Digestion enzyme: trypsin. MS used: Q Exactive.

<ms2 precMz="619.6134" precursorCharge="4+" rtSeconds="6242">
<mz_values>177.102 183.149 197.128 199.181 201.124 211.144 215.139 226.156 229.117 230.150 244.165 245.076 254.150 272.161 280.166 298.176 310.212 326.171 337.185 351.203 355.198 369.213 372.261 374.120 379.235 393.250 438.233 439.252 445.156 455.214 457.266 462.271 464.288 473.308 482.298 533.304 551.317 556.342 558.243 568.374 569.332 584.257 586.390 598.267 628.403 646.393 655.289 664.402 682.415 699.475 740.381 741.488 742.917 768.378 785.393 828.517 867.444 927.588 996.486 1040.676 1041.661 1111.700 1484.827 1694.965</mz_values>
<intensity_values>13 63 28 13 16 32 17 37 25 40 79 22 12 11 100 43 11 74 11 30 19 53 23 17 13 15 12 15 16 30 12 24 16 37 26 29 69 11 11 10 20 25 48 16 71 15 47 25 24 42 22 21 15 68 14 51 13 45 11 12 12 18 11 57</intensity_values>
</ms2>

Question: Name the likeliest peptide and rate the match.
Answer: LPVTASLVPLDEEALVEILTKPK
Certainty: very high
Other contenders: n/a

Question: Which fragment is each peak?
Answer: 280.166 [PVT-H2O internal], 244.165 [y2], 326.171 [PLD internal], 551.317 [b6-H2O], 183.149 [a2], 1694.965 [y15], 369.213 [PVTA internal], 828.517 [y7], 586.390 [y5], 655.289 [PLDEEA internal], 927.588 [y8], 298.176 [PVT internal], 699.475 [y6], 230.150 [TK internal], 473.308 [y4], 226.156 [y2-H2O], 211.144 [b2], 455.214 [PLDE internal], 533.304 [y14+++], 197.128 [PV internal], 482.298 [b5], 229.117 [LD internal], 584.257 [PLDEE internal], 664.402 [b7-H2O], 682.415 [b7], 372.261 [y3], 245.076 [DE internal], 569.332 [b6], 1111.700 [y10], 215.139 [LT internal], 374.120 [DEE internal], 201.124 [VT internal], 464.288 [y8++], 445.156 [DEEA internal], 742.917 [y13++], 393.250 [b4-H2O], 254.150 [VTA-H2O internal], 457.266 [y12+++], 1040.676 [y9], 1484.827 [y13], 310.212 [b3], 272.161 [VTA internal], 568.374 [y5-H2O]